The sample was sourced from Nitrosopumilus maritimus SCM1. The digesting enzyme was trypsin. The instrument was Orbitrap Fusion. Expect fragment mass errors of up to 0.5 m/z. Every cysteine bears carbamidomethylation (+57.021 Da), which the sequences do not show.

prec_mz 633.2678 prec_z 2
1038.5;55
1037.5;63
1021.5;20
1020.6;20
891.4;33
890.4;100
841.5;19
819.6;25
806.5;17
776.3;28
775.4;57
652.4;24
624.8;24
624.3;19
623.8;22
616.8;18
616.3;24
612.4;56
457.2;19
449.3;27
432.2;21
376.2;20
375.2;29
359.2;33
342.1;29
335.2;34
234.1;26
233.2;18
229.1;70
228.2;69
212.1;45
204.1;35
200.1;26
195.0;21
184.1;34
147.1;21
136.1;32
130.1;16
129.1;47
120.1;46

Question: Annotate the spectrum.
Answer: 120.1: imm. F, 129.1: y_1-H2O+, 136.1: imm. Y, 147.1: y_1+, 204.1: y_2+, 212.1: b_2-NH3+, 229.1: b_2+, 335.2: y_3+, 359.2: b_3-NH3+, 376.2: b_3+, 432.2: y_4-NH3+, 449.3: y_4+, 612.4: y_5+, 624.3: precursor-H2O++, 775.4: y_6+, 776.3: y_6+ isotope, 890.4: y_7+, 891.4: y_7+ isotope, 1037.5: y_8+

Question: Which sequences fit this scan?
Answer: NNFDYYNMGK, high

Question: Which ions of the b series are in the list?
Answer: b2 and b3.

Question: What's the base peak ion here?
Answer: m/z 890.4: y_7+, the last 7 residues (DYYNMGK), charge 1+.

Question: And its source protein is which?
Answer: Adenine deaminase (ade, A9A5Z6), residues 302 to 311.

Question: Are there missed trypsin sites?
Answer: None were missed.